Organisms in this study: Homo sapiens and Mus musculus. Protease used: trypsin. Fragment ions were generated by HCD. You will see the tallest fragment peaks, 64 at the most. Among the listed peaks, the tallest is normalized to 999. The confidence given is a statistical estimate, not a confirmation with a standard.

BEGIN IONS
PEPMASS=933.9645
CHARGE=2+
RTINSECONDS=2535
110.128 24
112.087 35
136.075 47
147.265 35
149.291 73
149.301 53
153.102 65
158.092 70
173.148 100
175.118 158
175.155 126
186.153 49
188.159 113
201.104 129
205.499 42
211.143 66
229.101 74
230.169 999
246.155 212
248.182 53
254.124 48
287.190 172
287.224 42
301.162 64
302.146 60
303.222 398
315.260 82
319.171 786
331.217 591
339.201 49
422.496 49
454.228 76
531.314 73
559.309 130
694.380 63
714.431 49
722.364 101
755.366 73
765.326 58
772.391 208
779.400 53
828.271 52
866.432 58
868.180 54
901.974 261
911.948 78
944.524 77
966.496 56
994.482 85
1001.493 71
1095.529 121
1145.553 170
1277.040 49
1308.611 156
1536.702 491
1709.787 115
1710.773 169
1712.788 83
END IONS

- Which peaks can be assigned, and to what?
  112.087 is R-NH3 immonium, 136.075 is Y immonium, 158.092 is y1-NH3, 175.118 is y1, 201.104 is int. PM-CO, 211.143 is int. PL, 229.101 is int. PM, 230.169 is tag ion, 301.162 is y3-H2O, 302.146 is y3-NH3, 303.222 is a1, 319.171 is y3, 331.217 is b1, 339.201 is int. PLQ, 454.228 is int. PLQD, 531.314 is a3, 559.309 is b3, 694.380 is a4, 722.364 is b4, 755.366 is y7-NH3, 772.391 is y7, 779.400 is b5, 866.432 is b6, 994.482 is b7, 1001.493 is y9, 1095.529 is b8, 1145.553 is y11, 1308.611 is y12, 1536.702 is y14

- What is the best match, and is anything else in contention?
  (tmt)-TPMYGSQTPLQDGSR
Match confidence: almost certain

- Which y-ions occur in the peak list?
  y1, y3, y7, y9, y11, y12 and y14.

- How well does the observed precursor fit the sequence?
  Theoretical m/z = 933.9645, thus error = 0.0 ppm.